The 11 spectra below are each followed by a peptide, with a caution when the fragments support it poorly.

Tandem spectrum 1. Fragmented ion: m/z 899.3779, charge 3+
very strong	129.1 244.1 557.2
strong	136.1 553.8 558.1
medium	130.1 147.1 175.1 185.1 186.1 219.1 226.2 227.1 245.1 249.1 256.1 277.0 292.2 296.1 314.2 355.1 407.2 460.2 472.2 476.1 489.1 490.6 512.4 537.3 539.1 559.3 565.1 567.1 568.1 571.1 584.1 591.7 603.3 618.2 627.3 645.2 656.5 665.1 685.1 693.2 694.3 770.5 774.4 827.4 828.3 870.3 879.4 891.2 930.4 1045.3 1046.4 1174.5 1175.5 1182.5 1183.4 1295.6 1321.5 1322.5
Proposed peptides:
  YKDS(ph)AQKDDMIFEDCGNVPSEPK - 99%
Assigned peaks:
147.1 y1
244.1 y2
460.2 y4
557.2 y5
656.5 y6
770.5 y7
827.4 y8
930.4 y9
1045.3 y10
1174.5 y11
1321.5 y12
292.2 b2
407.2 b3
645.2 b5
129.1 y1-H2O
355.1 y3-H2O
774.4 y14-H2O^2
476.1 b4-H3PO4
136.1 imm Y
558.1 y5 13C
1046.4 y10 13C
1175.5 y11 13C
1322.5 y12 13C

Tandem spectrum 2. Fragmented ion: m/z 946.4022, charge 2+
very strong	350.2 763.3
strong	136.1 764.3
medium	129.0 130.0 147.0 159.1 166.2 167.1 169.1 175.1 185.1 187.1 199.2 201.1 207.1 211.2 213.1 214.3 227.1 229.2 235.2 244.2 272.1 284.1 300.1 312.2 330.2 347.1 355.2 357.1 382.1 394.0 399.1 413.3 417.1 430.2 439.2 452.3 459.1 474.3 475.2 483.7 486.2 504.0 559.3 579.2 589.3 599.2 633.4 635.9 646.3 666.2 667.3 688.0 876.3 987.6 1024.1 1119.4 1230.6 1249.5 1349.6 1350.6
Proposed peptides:
  YADLT(ph)EDQLPSCESLK - 98%
Assigned peaks:
147.0 y1
347.1 y3
579.2 y5
666.2 y6
763.3 y7
876.3 y8
1119.4 y10
350.2 b3
129.0 y1-H2O
207.1 a2
764.3 y7 13C

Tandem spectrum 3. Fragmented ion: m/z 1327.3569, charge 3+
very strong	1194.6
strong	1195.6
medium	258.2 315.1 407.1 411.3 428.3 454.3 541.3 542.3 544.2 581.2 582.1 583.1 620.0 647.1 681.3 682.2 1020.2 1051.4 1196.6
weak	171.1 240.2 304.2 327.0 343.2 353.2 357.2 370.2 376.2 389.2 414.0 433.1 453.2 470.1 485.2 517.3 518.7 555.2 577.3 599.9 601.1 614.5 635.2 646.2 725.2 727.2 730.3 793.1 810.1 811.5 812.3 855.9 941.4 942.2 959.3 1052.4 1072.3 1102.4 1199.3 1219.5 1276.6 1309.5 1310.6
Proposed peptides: no reliable match

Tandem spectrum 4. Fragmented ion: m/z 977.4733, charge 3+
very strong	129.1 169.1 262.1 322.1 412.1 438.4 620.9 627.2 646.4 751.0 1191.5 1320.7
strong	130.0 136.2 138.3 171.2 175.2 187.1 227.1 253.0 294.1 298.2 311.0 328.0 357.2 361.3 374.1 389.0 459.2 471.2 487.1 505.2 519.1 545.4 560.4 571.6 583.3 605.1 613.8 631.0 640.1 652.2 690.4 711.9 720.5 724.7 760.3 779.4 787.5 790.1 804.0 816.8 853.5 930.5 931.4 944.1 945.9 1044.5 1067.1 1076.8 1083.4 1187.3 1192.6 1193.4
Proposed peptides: unidentified

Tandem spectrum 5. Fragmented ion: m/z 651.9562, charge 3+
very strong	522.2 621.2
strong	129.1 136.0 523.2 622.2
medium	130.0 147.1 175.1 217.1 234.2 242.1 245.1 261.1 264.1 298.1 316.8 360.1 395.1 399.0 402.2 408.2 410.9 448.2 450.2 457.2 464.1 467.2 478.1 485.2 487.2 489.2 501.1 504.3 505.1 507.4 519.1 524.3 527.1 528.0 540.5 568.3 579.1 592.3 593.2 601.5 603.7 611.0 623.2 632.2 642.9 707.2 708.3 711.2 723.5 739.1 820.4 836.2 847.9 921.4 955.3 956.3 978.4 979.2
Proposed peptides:
  KGADIM(ox)Y(ph)TGTLDCWRK - 55%
  KGADIM(ox)YT(ph)GTLDCWRK - 40%
The peaks do not settle the modification site.
Assigned peaks (first sequence):
147.1 y1
489.2 y3
245.1 y3^2
592.3 y4
707.2 y5
820.4 y6
921.4 y7
978.4 y8
540.5 y9^2
485.2 b5
632.2 b6
316.8 b6^2
467.2 b5-H2O
457.2 a5
129.1 b3^2 or y1-H2O
593.2 y4 13C
708.3 y5 13C

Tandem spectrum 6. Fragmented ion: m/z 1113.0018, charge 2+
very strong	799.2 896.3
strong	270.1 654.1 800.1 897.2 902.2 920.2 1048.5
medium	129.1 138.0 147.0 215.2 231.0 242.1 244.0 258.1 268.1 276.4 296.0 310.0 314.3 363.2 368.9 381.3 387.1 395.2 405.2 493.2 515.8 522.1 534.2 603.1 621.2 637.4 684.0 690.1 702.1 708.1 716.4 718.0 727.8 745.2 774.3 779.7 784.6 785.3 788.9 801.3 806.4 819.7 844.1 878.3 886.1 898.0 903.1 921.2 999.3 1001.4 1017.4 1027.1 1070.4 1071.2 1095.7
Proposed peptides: no peptide assigned

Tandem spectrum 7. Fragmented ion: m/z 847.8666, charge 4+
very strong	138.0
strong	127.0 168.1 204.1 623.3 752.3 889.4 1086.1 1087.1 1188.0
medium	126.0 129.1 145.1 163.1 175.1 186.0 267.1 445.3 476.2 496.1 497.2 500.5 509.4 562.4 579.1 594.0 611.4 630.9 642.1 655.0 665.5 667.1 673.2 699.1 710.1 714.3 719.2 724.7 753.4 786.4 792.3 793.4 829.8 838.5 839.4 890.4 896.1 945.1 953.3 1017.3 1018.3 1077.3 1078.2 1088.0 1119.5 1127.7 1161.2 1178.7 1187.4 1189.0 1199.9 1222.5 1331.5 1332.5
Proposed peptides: not identified

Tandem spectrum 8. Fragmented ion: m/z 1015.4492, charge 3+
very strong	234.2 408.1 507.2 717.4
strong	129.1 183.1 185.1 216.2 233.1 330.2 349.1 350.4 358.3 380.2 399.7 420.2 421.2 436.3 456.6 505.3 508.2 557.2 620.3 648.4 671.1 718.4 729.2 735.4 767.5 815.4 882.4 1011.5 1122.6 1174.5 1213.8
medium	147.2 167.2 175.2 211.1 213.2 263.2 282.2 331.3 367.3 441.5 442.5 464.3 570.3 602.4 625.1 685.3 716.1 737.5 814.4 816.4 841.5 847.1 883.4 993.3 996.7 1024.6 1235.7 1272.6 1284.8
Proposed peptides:
  VLS(ph)PLRS(ph)PPLLGSES(ph)PYEDFLSADSK - 85%
  VLS(ph)PLRS(ph)PPLLGS(ph)ESPYEDFLSADSK - 15%
The peaks do not settle the modification site.
Assigned peaks (first sequence):
147.2 y1
234.2 y2
349.1 y3
175.2 y3^2
420.2 y4
507.2 y5
620.3 y6
767.5 y7
882.4 y8
1011.5 y9
1174.5 y10
1284.8 y22^2
213.2 b2
380.2 b3
129.1 y1-H2O
735.4 y13-H3PO4^2
282.2 b3-H3PO4
648.4 b6-H3PO4
815.4 b7-H3PO4
408.1 b7-H3PO4^2
505.3 b9-H3PO4^2
1122.6 b10-H3PO4
185.1 a2
993.3 b8-NH3 or y9-H2O
1235.7 b11-H3PO4 or y22-H3PO4^2
508.2 y5 13C
816.4 b7-H3PO4 13C
883.4 y8 13C

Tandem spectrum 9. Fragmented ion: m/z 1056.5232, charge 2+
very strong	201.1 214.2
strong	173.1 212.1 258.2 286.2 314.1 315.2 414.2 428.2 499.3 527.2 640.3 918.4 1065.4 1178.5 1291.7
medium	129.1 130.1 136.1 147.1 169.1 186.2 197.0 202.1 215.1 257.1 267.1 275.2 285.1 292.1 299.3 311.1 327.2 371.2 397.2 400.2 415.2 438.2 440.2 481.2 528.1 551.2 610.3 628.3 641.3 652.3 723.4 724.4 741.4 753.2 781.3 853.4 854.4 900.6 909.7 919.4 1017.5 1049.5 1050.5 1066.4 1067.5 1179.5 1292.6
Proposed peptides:
  VN(deam)PCIGGVILFHET(ph)LYQK - 50%
  VNPCIGGVILFHET(ph)LYQK picked at isotope +1 - 35%
Either deamidation, or the instrument picked a heavier isotope.
Assigned peaks (first sequence):
147.1 y1
275.2 y2
438.2 y3
551.2 y4
741.4 b8
854.4 b9
129.1 y1-H2O
257.1 y2-H2O
258.2 y2-NH3
197.0 b2-H2O
397.2 b4-H2O
723.4 b8-H2O
724.4 b8-NH3
900.6 y7-H3PO4 or y16-H3PO4^2
136.1 imm Y

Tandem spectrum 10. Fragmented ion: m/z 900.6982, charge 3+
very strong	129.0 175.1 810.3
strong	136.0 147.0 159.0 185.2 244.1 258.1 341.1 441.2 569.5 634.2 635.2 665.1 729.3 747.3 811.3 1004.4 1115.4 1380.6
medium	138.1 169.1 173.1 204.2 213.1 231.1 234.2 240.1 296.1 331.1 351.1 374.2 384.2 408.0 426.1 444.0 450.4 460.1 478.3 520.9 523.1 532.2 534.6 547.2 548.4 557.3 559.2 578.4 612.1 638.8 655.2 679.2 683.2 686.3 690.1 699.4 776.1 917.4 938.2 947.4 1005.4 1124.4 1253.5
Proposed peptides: unidentified

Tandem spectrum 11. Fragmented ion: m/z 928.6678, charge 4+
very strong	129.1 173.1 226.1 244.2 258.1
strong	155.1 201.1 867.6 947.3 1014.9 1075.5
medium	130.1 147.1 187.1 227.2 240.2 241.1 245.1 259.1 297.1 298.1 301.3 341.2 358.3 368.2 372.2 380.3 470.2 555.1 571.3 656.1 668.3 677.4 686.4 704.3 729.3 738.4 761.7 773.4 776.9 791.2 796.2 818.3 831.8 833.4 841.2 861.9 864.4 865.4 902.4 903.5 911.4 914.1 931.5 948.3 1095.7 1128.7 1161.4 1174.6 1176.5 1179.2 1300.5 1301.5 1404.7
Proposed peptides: unassigned

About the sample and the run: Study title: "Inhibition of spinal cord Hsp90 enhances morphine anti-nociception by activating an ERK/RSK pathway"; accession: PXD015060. The sample was taken from Mus musculus. MS/MS acquired on Orbitrap Fusion Lumos. Fragment tolerance: 0.5 m/z.